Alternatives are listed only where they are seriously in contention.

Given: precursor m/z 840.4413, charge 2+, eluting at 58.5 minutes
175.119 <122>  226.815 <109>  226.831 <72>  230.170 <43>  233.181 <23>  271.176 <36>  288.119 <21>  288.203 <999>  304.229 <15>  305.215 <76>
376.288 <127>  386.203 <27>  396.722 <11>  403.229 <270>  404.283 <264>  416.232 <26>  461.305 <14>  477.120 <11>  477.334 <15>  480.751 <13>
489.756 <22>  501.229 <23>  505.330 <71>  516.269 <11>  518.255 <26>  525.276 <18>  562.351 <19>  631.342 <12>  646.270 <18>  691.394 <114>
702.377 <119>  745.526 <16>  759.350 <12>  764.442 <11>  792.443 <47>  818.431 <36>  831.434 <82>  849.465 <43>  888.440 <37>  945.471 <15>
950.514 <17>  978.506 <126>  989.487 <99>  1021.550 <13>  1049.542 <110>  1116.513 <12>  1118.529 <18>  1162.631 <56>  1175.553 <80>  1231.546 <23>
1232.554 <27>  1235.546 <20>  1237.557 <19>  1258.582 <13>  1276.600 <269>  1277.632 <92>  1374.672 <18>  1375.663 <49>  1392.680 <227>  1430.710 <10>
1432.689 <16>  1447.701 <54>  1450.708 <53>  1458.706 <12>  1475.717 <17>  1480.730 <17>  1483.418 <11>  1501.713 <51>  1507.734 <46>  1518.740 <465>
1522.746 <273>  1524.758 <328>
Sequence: [TMTpro]-VTGETGEAIDDLR
Match confidence: 0.99
Other contenders: none
Chemical formula: C64[13C]7H119N17[15N]2O27 | Calculated mass: 1678.8698 Da | Error: -1.1 ppm | Matched intensity: 62% | Neutral mass: 1678.868 Da
Peak labels: 175.119 y1 | 271.176 y2-NH3 | 288.119 internal-TGE | 288.203 y2 | 305.215 intact tag | 376.288 a1 | 386.203 y3-NH3 | 403.229 y3 | 404.283 b1 | 477.334 a2 | 501.229 y4-NH3 | 505.330 b2 | 518.255 y4 | 562.351 b3 | 631.342 y5 | 691.394 b4 | 702.377 y6 | 764.442 a5 | 792.443 b5 | 849.465 b6 | 888.440 y8 | 950.514 a7 | 978.506 b7 | 989.487 y9 | 1021.550 a8 | 1049.542 b8 | 1118.529 y10 | 1162.631 b9 | 1175.553 y11 | 1258.582 y12-H2O | 1276.600 y12 | 1374.672 b11-H2O | 1392.680 b11

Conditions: Digestion: trypsin. What were the spectra measured on? Orbitrap Fusion Lumos.